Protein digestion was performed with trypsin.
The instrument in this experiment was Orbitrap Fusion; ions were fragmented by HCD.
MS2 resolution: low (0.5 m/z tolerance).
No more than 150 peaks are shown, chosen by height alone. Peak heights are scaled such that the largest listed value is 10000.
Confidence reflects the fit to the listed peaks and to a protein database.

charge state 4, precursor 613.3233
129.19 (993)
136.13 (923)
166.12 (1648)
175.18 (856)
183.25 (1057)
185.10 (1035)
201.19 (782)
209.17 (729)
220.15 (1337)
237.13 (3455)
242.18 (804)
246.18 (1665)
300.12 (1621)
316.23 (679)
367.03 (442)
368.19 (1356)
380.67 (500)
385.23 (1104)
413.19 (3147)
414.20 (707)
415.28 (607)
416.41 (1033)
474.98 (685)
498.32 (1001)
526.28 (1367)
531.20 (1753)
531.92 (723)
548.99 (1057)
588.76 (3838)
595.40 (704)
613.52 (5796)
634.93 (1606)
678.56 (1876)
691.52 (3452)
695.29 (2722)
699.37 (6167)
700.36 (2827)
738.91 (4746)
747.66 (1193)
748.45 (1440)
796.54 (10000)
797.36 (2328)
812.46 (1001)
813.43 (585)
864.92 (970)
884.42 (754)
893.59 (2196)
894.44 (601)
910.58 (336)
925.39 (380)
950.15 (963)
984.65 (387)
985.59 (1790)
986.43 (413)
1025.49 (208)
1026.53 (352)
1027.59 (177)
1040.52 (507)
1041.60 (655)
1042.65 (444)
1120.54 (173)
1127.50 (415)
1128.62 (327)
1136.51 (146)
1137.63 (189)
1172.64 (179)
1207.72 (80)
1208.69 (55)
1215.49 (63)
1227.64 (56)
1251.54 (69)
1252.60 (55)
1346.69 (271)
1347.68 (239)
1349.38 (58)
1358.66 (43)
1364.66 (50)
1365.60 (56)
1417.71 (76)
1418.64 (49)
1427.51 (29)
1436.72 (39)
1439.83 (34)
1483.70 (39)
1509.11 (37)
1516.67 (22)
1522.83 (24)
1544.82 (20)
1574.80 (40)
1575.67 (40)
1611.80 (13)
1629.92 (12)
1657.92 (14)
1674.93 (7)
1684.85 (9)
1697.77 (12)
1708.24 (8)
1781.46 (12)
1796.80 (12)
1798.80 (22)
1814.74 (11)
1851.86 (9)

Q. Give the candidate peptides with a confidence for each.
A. VHMLALGHPILGDRFYASPEAR
Match confidence: very high, 99%

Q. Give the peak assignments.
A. imm(Y) = 136.13 | y1 = 175.18 | a2 = 209.17 | b2 = 237.13 | y2 = 246.18 | b3 = 368.19 | y9^2+ = 548.99 | y11^2+ = 634.93 | y12^2+ = 691.52 | y19^3+ = 695.29 | y20^3+ = 738.91 | y14^2+ = 796.54 | y15^2+ = 864.92 | y16-H2O^2+ = 884.42 | y16^2+ = 893.59 | y17^2+ = 950.15 | y18^2+ = 985.59 | a10 = 1041.60 | b15 = 1657.92

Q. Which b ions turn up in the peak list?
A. b2, b3 and b15.

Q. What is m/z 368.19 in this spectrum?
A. m/z 368.19 is due to b3, that is, the first 3 residues (VHM), charge 1+.

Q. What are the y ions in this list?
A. y1, y2, y9, y11, y12, y14, y15, y16, y17, y18, y19 and y20.